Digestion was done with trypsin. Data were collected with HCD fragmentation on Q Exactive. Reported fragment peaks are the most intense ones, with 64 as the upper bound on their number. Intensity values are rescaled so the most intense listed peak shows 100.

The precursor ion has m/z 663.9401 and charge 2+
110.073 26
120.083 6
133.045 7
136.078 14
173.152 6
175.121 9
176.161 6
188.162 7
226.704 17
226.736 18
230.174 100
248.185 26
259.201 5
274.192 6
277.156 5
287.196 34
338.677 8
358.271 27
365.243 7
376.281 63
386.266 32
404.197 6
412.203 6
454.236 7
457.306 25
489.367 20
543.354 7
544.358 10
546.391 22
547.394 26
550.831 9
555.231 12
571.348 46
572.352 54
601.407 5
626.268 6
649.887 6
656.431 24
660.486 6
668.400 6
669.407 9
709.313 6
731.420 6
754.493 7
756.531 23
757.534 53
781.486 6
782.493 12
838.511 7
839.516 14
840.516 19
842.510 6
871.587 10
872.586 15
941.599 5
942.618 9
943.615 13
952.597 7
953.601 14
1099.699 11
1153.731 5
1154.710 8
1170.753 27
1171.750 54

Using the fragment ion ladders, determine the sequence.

The precursor at m/z 663.9401 with charge 2+ has a neutral mass of 1325.866 Da.

Take water plus a proton (19.018) as the start and read the y series from the C-terminus:
y1 376.281: +357.263 = K(+229.16)
y2 489.367: +113.086 = L/I
y3 546.391: +57.024 = G
y5 756.531: +210.140 = a mass that would fit L/I + P
What is left from the last y ion to MH+: 570.34 = a stretch of undetermined residues

Start at 1.007 (a proton) and follow the b series from the N-terminus:
b1 287.196: +286.189 = G with the terminal +229.16
b2 386.266: +99.070 = V
b3 457.306: +71.040 = A
b4 571.348: +114.042 = N
b5 668.400: +97.052 = P
b6 781.486: +113.086 = L/I
b7 838.511: +57.025 = G
From the last b ion to the whole peptide (MH+ - H2O): 470.35 = a mass that would fit K(+229.16) + L/I

The spectrum is assigned to [TMT6plex]-GVANPLGIK[TMT6plex], calculated mass 1325.844 Da. Telling L from I takes more than these masses.

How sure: almost certain
Peaks accounted for: 376.281 (y1), 489.367 (y2), 546.391 (y3), 756.531 (y5), 287.196 (b1), 386.266 (b2), 457.306 (b3), 571.348 (b4), 668.400 (b5), 781.486 (b6), 838.511 (b7), 259.201 (a1), 358.271 (a2), 543.354 (a4), 230.174 (cleaved tag)